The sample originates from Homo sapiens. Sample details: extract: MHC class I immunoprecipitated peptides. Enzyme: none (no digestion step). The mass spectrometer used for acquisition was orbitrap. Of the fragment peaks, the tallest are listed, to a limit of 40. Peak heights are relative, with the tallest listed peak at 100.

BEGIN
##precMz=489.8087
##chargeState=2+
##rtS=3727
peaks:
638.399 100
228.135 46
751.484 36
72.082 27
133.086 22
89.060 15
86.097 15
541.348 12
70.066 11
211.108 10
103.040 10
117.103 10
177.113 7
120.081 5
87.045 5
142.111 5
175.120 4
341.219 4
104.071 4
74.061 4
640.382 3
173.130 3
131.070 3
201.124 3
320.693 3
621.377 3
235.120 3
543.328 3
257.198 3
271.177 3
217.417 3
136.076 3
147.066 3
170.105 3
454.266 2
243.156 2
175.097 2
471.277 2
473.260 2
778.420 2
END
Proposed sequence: VQLPPVAVR [high, 95%]
Calculated mass: 977.6022 Da; Precursor mass error: +0.7 ppm; Intensity explained: 67%; Backbone bonds with an ion: 4 of 8; Stretches of unproven order: V1-Q2, P5-V8
Fragment matches: 70.066 [immonium P]; 72.082 [immonium V]; 86.097 [immonium L/I]; 175.120 [y(1)]; 211.108 [b(2)-NH3]; 228.135 [b(2)]; 271.177 [y(5)^2+]; 341.219 [b(3)]; 541.348 [y(5)]; 621.377 [y(6)-NH3]; 638.399 [y(6)]; 751.484 [y(7)]